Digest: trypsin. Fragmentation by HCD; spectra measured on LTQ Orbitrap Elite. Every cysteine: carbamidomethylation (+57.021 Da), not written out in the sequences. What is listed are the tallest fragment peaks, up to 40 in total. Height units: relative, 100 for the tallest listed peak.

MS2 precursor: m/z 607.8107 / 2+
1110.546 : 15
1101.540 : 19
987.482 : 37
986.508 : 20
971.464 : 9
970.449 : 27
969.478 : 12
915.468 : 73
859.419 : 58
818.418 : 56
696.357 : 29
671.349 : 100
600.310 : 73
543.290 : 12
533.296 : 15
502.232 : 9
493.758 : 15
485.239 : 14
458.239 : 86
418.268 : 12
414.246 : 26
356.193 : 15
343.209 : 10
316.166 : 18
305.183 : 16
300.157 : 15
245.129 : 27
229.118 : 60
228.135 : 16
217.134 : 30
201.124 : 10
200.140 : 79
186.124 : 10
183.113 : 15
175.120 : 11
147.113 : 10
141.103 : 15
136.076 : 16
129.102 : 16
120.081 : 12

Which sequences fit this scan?
- IDAPFAGEAPAR [high]

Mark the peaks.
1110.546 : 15 [unassigned]
1101.540 : 19 [y11]
987.482 : 37 [unassigned]
986.508 : 20 [y10]
971.464 : 9 [unassigned]
970.449 : 27 [unassigned]
969.478 : 12 [b10]
915.468 : 73 [y9]
859.419 : 58 [unassigned]
818.418 : 56 [y8]
696.357 : 29 [unassigned]
671.349 : 100 [y7]
600.310 : 73 [y6]
543.290 : 12 [y5]
533.296 : 15 [unassigned]
502.232 : 9 [internal-PFAGE]
493.758 : 15 [y10^2]
485.239 : 14 [y10-NH3^2]
458.239 : 86 [y9^2]
418.268 : 12 [unassigned]
414.246 : 26 [y4]
356.193 : 15 [unassigned]
343.209 : 10 [y3]
316.166 : 18 [internal-APF]
305.183 : 16 [unassigned]
300.157 : 15 [b3]
245.129 : 27 [internal-PF]
229.118 : 60 [b2]
228.135 : 16 [unassigned]
217.134 : 30 [internal-PF-CO]
201.124 : 10 [a2]
200.140 : 79 [unassigned]
186.124 : 10 [unassigned]
183.113 : 15 [unassigned]
175.120 : 11 [y1]
147.113 : 10 [unassigned]
141.103 : 15 [unassigned]
136.076 : 16 [unassigned]
129.102 : 16 [unassigned]
120.081 : 12 [imm(F)]

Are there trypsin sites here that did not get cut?
It has none.